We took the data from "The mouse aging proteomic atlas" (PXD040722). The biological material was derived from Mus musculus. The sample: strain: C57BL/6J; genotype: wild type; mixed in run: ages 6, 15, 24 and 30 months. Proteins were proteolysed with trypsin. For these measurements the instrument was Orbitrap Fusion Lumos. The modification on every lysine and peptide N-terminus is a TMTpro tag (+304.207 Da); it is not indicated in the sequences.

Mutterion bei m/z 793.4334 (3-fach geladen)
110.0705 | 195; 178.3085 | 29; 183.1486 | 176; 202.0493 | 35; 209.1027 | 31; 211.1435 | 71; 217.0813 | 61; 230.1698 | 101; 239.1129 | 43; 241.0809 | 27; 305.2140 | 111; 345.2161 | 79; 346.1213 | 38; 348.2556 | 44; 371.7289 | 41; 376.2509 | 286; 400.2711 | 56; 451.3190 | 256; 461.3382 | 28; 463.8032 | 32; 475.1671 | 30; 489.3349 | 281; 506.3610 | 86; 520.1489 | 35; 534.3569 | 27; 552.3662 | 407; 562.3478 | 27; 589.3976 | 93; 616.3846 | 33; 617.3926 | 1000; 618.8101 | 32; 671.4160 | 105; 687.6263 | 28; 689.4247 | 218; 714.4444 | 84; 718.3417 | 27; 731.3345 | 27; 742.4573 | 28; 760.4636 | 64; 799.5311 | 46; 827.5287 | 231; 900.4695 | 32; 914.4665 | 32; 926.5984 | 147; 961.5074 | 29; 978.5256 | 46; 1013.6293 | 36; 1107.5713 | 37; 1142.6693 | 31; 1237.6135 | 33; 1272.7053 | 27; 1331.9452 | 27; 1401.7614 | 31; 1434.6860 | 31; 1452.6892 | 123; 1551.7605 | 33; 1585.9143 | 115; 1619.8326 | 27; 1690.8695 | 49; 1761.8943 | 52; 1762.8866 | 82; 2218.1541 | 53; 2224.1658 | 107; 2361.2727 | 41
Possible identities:
1) ALQPIVSEEEW[Dioxidation]AHTK (0.90)
Chemical formula: C94[13C]14H170N22[15N]4O33
Error: +0.4 ppm
Matched intensity: 81%
Protein match: Carnitine O-acetyltransferase (Crat, P47934)
Marked peaks:
ion	m/z
b3+	617.39
y2+	552.37
b1+	376.25
b2+	489.33
y1+	451.32
b5+	827.53
y3+	689.42
H immonium	110.07
internal PI-CO	183.15
b6+	926.60
y9+	1452.69
cleaved tag	305.21
y3-H2O+	671.42
a3+	589.40
b4+	714.44
y12+ isotope	1762.89
y3++	345.22
internal PI	211.14
y4+	760.46
internal SE	217.08
y12+	1761.89
y5+	978.53
a5+	799.53
a1+	348.26
internal HT	239.11
y4-H2O++	371.73
internal SEE	346.12
y6+	1107.57
b7+	1013.63
y10+	1551.76
y7++	618.81
b8+	1142.67
y9-H2O+	1434.69
internal AH	209.10
internal SEEE	475.17
y5-NH3+	961.51
a2+	461.34
y4-H2O+	742.46
y9-NH3++	718.34
y2-H2O+	534.36